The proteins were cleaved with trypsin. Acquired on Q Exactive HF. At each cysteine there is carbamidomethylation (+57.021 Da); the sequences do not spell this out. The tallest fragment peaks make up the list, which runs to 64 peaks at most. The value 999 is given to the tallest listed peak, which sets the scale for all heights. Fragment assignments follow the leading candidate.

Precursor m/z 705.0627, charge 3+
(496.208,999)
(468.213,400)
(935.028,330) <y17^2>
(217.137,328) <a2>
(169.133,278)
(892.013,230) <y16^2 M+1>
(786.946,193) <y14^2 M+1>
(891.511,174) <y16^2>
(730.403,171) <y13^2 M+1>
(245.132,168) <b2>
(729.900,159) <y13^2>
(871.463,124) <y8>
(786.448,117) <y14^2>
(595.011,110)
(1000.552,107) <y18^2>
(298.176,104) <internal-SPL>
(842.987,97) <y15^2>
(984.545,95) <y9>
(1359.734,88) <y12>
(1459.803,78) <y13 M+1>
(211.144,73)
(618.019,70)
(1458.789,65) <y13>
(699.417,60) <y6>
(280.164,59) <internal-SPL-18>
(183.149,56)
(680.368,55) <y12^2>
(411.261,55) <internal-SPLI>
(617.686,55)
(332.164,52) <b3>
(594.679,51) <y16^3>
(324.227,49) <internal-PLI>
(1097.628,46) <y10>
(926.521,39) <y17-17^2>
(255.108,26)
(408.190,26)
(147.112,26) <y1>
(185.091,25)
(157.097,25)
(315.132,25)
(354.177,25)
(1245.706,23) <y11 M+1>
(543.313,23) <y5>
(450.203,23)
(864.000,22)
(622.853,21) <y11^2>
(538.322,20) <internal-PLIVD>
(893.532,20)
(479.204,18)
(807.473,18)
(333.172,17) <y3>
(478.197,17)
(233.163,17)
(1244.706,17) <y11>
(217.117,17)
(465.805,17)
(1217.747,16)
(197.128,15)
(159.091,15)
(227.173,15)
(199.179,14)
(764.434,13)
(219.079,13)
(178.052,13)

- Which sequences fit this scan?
  IMSPLIVDFLLGDRPLGEK - 0.99